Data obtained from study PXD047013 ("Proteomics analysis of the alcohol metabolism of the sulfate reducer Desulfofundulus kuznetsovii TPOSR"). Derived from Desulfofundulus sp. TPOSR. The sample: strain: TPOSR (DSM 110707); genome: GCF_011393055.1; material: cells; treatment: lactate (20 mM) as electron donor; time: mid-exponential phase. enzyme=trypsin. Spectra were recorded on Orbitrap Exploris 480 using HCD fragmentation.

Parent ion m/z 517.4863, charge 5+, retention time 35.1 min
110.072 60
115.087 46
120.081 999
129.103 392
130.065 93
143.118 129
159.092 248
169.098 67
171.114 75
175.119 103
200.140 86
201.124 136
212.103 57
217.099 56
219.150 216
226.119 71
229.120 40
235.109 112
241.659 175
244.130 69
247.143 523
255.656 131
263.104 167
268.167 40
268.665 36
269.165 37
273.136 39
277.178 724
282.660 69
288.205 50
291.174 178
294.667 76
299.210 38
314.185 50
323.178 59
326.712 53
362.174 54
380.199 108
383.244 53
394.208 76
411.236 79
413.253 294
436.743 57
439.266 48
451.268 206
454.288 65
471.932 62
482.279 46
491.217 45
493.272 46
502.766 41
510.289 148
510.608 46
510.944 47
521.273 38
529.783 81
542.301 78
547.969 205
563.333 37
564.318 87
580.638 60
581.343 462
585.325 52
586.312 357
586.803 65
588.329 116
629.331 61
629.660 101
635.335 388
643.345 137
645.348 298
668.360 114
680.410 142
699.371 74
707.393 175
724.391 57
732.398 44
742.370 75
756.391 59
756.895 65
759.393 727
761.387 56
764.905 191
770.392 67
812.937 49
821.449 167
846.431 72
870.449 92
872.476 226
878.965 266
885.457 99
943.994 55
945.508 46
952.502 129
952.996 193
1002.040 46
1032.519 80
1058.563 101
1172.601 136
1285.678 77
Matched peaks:
  175.119 y1 +R
  288.205 y2 +I
  451.268 y3 +Y
  588.329 y4 +H
  294.667 y4(2+)
  645.348 y5 +G
  323.178 y5(2+)
  759.393 y6 +N
  380.199 y6(2+)
  872.476 y7 +L
  436.743 y7(2+)
  1058.563 y8 +W
  529.783 y8(2+)
  1172.601 y9 +N
  586.803 y9(2+)
  1285.678 y10 +L
  643.345 y10(2+)
  707.393 y11(2+) +K
  471.932 y11(3+)
  764.905 y12(2+) +D
  821.449 y13(2+) +L
  547.969 y13(3+)
  878.965 y14(2+) +D
  586.312 y14(3+)
  952.502 y15(2+) +F
  635.335 y15(3+)
  1002.040 y16(2+) +V
  668.360 y16(3+)
  724.391 y18(3+) +PA
  171.114 b2 +VA
  299.210 b3 +K
  413.253 b4 +N
  255.656 b5(2+) +P
  581.343 b6 +A
  291.174 b6(2+)
  680.410 b7 +V
  742.370 y6-NH3
  521.273 y8-NH3(2+)
  756.391 y12-NH3(2+)
  812.937 y13-NH3(2+)
  870.449 y14-NH3(2+)
  943.994 y15-NH3(2+)
  493.272 b5-NH3
  247.143 b5-NH3(2+)
  563.333 b6-H2O
  564.318 b6-NH3
  282.660 b6-NH3(2+)
  143.118 a2
  169.098 int PA
  200.140 int AK
  201.124 int DL-CO
  212.103 int NP
  229.120 int DL
  235.109 int FD-CO
  244.130 int DK
  263.104 int FD
  268.167 int PAV
  314.185 int AKN
  362.174 int VFD
  411.236 int AKNP
  491.217 int FDLD
  110.072 Imm-H
  120.081 Imm-F
  159.092 Imm-W
  756.895 y12-NH3(2+) isotope
  952.996 y15(2+) isotope
Rank 1: VAKNPAVFDLDKLNWLNGHYIR (confident, 99%)
Mods: none
Formula: C120H183N33O31
Theoretical neutral mass: 2582.3758 Da
Precursor error: +7.5 ppm
Intensity explained: 74%
Bonds covered: 20 of 21
Observed mass: 2582.395 Da